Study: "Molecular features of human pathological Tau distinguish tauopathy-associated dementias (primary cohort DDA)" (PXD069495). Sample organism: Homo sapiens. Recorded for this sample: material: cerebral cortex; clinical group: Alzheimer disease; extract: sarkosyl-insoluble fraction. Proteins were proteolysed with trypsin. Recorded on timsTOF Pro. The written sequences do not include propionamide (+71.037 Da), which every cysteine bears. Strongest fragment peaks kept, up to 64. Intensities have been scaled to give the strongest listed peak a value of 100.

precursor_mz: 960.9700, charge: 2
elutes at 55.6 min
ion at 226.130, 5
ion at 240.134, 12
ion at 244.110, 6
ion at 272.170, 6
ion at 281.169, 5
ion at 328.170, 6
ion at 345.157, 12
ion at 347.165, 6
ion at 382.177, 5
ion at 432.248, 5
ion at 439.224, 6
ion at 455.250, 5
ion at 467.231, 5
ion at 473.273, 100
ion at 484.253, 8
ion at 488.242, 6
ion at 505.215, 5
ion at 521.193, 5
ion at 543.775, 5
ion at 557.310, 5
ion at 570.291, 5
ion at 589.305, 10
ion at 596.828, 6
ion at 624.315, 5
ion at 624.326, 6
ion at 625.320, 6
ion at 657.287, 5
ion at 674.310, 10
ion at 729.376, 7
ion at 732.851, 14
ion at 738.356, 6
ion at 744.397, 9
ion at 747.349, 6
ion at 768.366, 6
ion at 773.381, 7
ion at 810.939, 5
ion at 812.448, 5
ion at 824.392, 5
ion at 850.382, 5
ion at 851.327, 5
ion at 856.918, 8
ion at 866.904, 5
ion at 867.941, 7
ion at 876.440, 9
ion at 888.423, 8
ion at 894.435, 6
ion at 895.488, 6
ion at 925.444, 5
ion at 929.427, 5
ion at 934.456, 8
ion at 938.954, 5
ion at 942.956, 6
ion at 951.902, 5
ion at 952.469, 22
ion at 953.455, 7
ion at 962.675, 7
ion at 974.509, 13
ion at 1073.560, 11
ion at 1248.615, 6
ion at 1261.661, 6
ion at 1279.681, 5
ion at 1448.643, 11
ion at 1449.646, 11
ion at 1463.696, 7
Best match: WGTLTDCVVMRDPQTK 0.99
Elemental formula: C82H133N23O26S2
Bonds covered: 9 of 15
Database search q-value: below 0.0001
Source protein: Heterogeneous nuclear ribonucleoprotein A3 (HNRNPA3, P51991)
Marked peaks:
ion at 226.130, 5 "?"
ion at 240.134, 12 "?"
ion at 244.110, 6 "b2"
ion at 272.170, 6 "?"
ion at 281.169, 5 "?"
ion at 328.170, 6 "?"
ion at 345.157, 12 "b3"
ion at 347.165, 6 "?"
ion at 382.177, 5 "?"
ion at 432.248, 5 "?"
ion at 439.224, 6 "?"
ion at 455.250, 5 "?"
ion at 467.231, 5 "?"
ion at 473.273, 100 "y4"
ion at 484.253, 8 "?"
ion at 488.242, 6 "?"
ion at 505.215, 5 "?"
ion at 521.193, 5 "?"
ion at 543.775, 5 "?"
ion at 557.310, 5 "?"
ion at 570.291, 5 "y5-H2O"
ion at 589.305, 10 "?"
ion at 596.828, 6 "?"
ion at 624.315, 5 "y10^2"
ion at 624.326, 6 "?"
ion at 625.320, 6 "?"
ion at 657.287, 5 "?"
ion at 674.310, 10 "b6"
ion at 729.376, 7 "?"
ion at 732.851, 14 "?"
ion at 738.356, 6 "?"
ion at 744.397, 9 "y6"
ion at 747.349, 6 "?"
ion at 768.366, 6 "?"
ion at 773.381, 7 "?"
ion at 810.939, 5 "?"
ion at 812.448, 5 "?"
ion at 824.392, 5 "?"
ion at 850.382, 5 "?"
ion at 851.327, 5 "?"
ion at 856.918, 8 "?"
ion at 866.904, 5 "?"
ion at 867.941, 7 "y15^2"
ion at 876.440, 9 "?"
ion at 888.423, 8 "?"
ion at 894.435, 6 "?"
ion at 895.488, 6 "?"
ion at 925.444, 5 "?"
ion at 929.427, 5 "b8-H2O"
ion at 934.456, 8 "?"
ion at 938.954, 5 "?"
ion at 942.956, 6 "?"
ion at 951.902, 5 "?"
ion at 952.469, 22 "precursor-NH3^2"
ion at 953.455, 7 "?"
ion at 962.675, 7 "?"
ion at 974.509, 13 "y8"
ion at 1073.560, 11 "y9"
ion at 1248.615, 6 "?"
ion at 1261.661, 6 "?"
ion at 1279.681, 5 "?"
ion at 1448.643, 11 "b12"
ion at 1449.646, 11 "b12+i"
ion at 1463.696, 7 "y12"